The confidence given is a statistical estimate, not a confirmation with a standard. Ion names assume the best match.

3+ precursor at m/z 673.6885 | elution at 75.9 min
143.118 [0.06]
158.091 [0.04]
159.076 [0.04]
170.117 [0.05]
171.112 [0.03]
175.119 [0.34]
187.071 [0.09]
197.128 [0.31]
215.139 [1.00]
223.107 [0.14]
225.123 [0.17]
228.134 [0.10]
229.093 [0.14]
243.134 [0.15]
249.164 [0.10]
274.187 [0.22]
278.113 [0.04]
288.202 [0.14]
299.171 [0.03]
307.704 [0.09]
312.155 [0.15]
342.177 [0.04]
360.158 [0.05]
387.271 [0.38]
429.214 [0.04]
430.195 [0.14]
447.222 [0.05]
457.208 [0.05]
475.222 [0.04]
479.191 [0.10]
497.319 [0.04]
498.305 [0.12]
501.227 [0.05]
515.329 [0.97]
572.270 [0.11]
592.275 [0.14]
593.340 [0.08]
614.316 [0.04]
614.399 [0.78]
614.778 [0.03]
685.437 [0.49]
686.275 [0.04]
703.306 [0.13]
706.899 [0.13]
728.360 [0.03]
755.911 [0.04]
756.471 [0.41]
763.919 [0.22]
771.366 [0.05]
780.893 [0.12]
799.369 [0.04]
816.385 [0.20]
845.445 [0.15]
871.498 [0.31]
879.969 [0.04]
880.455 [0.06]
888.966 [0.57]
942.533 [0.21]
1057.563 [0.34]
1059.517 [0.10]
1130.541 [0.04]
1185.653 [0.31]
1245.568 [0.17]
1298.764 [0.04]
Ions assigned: 143.118 (int AV-CO); 158.091 (y1-NH3+); 159.076 (int DA-CO); 171.112 (int AV); 175.119 (y1+); 187.071 (int DA); 215.139 (a2+); 225.123 (b2-H2O+); 228.134 (int NI); 229.093 (int NN); 243.134 (b2+); 274.187 (y2+); 278.113 (int YN); 299.171 (int AVQ); 307.704 (y5++); 312.155 (b3-H2O+); 342.177 (int NNI); 387.271 (y3+); 430.195 (int KDAD); 475.222 (b4-H2O+); 479.191 (int SYNN); 497.319 (y4-H2O+); 498.305 (y4-NH3+); 515.329 (y4+); 593.340 (y11++); 614.399 (y5+); 685.437 (y6+); 703.306 (b6-H2O+); 706.899 (y13++); 756.471 (y7+); 763.919 (y14++); 816.385 (b7-H2O+); 845.445 (y15++); 871.498 (y8+); 879.969 (y16-H2O++); 880.455 (y16-NH3++); 888.966 (y16++); 942.533 (y9+); 1057.563 (y10+); 1059.517 (b9-H2O+); 1130.541 (b10-H2O+); 1185.653 (y11+); 1245.568 (b11-H2O+)
Call: ELSYNNIKDADAAVQIVR
Estimated confidence: almost certain
Competing matches: none close
Molecular formula: C87H143N25O30; Calculated mass: 2018.0433 Da; Matched intensity: 85%; Bond coverage: 15 of 17; Source protein: Bifunctional purine biosynthesis protein PurH (purH, P12048); Protein positions: 246-263; Organism: Bacillus subtilis; Precursor neutral mass: 2018.044 Da; Residues whose order the peaks leave open: E1-L2, N6-I7

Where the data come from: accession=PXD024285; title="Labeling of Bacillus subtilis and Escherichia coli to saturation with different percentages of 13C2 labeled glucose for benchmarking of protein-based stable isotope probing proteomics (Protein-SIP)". Organisms in this study: Escherichia coli and Bacillus subtilis subsp. subtilis 6051-HGW. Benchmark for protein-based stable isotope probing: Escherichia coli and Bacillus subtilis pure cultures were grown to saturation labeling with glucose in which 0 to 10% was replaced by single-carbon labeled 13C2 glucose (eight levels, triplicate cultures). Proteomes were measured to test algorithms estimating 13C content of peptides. Sample details: strain: ATCC 6051; material: cells; medium: Bacillus minimal medium with glucose; treatment: glucose-2-13C labeling; dose: 0% 13C2 glucose (natural abundance). Enzyme: trypsin. Fragmentation by HCD; spectra measured on Q Exactive Plus.